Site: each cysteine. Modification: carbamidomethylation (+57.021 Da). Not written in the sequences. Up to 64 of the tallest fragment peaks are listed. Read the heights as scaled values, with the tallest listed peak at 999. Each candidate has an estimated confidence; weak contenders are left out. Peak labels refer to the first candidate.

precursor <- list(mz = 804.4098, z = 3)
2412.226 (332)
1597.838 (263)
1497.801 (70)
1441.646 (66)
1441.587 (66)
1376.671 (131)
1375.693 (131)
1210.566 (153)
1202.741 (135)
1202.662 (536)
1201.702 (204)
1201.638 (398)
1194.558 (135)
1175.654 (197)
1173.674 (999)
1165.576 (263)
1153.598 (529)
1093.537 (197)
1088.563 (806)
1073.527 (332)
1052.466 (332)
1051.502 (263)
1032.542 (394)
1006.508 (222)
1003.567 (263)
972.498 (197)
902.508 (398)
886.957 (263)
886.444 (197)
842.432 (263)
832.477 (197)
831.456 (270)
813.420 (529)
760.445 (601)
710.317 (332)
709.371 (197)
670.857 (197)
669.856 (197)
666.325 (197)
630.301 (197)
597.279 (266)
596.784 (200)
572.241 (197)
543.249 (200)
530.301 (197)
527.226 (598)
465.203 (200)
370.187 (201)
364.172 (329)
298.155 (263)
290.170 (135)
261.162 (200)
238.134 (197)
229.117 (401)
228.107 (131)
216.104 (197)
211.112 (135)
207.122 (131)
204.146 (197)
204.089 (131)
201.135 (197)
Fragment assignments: y4 = 527.226 | y10-H2O++ = 596.784 | y10-NH3++ = 597.279 | b12++ = 669.856 | b6 = 760.445 | b7 = 831.456 | b16++ = 886.444 | b8 = 902.508 | y9 = 1073.527 | b10 = 1088.563 | b11 = 1201.638 | y10 = 1210.566
Proposed sequence: RTELFIAAEGIHTGQFIYCGK
Match probability: 0.90
Modified residues: only the fixed ones; Elemental formula: C109H167N29O31S; Bonds covered: 8 of 20; Neutral mass: 2410.208 Da; Stretches of unproven order: R1-I6, E9-G10, T13-F16, Y18-K21

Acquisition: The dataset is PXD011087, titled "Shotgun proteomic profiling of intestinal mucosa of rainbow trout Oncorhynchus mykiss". The sample was obtained from Oncorhynchus mykiss. Sample details: material: posterior intestinal mucosa; treatment: Yersinia ruckeri biotype 1 (CSF007-82) bath exposure; time: 3 days post exposure; extract: FASP tryptic digest. Protein digestion was performed with trypsin. What were the spectra measured on? TripleTOF 5600.